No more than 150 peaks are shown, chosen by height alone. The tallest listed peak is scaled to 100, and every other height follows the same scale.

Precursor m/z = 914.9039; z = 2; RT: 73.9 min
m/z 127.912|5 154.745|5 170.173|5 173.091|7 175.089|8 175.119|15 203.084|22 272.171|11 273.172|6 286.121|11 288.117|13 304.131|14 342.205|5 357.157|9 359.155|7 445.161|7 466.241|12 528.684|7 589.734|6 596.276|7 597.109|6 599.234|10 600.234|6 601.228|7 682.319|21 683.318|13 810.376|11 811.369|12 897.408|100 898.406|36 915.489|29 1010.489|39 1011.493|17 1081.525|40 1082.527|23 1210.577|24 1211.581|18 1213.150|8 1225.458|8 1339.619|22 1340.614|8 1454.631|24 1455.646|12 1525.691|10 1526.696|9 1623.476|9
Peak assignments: 175.12: y1 +R, 466.24: y3 +YQ, 682.32: y5 +SE, 810.38: y6 +Q, 897.41: y7 +S, 1010.49: y8 +I, 1081.53: y9 +A, 1210.58: y10 +E, 1339.62: y11 +E, 1454.63: y12 +D, 1525.69: y13 +A, 203.08: b2 +MA, 304.13: b3 +T, 286.12: b3-H2O, 357.16: b4-H2O, 601.23: b6-H2O, 175.09: a2, 173.09: internal AT, 288.12: internal TAD, 359.16: internal ATAD, 445.16: internal ADEE, 683.32: y5 isotope, 898.41: y7 isotope, 1011.49: y8 isotope, 1082.53: y9 isotope, 1211.58: y10 isotope, 1340.61: y11 isotope, 1455.65: y12 isotope, 1526.70: y13 isotope
Assignment: MATADEEAISQSEYQR, probability 0.99
Molecular formula: C74H117N21O31S | Monoisotopic mass: 1827.7945 Da | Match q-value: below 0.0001 | Source protein: Protein kinase superfamily protein (At4g24100, A0A1P8B4A5) | Location: 350-365 | Species: Arabidopsis thaliana | Neutral mass: 1827.793 Da

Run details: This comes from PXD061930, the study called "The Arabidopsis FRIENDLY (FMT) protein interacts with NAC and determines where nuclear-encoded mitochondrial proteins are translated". The origin of the sample is Arabidopsis thaliana. Experimental condition: material: seedlings; time: 8 days growth, 6 h biotin labelling; medium: liquid medium; extract: streptavidin-purified biotinylated proteins, on-bead trypsin digest. Protein digestion was performed with trypsin. These spectra were measured on Q Exactive Plus.